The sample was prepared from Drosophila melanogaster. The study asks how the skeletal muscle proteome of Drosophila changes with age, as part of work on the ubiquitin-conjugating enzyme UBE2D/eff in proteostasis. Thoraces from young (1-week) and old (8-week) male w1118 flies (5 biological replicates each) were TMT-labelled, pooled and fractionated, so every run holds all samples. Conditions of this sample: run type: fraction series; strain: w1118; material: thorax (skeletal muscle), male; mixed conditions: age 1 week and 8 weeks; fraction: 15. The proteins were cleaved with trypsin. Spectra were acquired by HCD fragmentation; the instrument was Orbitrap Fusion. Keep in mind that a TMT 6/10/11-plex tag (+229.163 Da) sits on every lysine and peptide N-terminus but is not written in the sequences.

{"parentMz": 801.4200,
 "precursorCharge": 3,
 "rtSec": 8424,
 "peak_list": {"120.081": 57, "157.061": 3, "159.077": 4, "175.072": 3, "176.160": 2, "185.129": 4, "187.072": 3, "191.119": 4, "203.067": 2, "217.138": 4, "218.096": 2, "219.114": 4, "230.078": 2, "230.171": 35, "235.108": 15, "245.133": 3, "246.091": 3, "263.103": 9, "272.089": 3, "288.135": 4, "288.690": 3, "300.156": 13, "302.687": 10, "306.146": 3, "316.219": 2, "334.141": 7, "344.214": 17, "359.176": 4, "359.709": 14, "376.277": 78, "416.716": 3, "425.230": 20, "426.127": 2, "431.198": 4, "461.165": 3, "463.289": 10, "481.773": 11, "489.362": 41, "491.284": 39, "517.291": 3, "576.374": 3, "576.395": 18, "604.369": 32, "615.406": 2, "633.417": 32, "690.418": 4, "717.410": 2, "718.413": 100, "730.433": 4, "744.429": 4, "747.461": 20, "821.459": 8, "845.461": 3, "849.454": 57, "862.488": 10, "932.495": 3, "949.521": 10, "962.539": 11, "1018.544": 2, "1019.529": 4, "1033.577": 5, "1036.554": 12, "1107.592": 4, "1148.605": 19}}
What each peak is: 120.081: Imm-F | 157.061: internal SS-H2O | 159.077: internal AS | 175.072: internal SS | 185.129: internal LA | 187.072: internal AD | 191.119: internal FA-CO | 203.067: internal SD | 217.138: internal ML-CO | 218.096: internal NM-CO | 219.114: internal FA | 230.078: internal DN | 230.171: whole tag | 235.108: internal DF-CO | 245.133: internal ML | 246.091: internal NM | 263.103: internal DF | 288.135: internal FAS-H2O | 300.156: internal LAD | 306.146: internal FAS | 316.219: a1 | 334.141: internal ADF | 344.214: b1 | 359.176: internal INM | 376.277: y1 | 431.198: internal MLAD | 463.289: a2 | 489.362: y2 | 491.284: b2 | 576.374: a3 | 576.395: y3 | 604.369: b3 | 615.406: y4-H2O | 633.417: y4 | 690.418: a4 | 718.413: b4 | 730.433: y5-NH3 | 747.461: y5 | 821.459: a5 | 845.461: y6-NH3 | 849.454: b5 | 862.488: y6 | 932.495: y7-NH3 | 949.521: y7 | 962.539: b6 | 1018.544: y8-H2O | 1019.529: y8-NH3 | 1033.577: b7 | 1036.554: y8 | 1107.592: y9 | 1148.605: b8
Candidate sequences:
- NFINMLADFASSDNGSLK (confidence 0.99)
PTMs: only the fixed ones; Calculated mass: 2401.2353 Da; Precursor error: +1.2 ppm; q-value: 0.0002; Residues the ladder does not order: none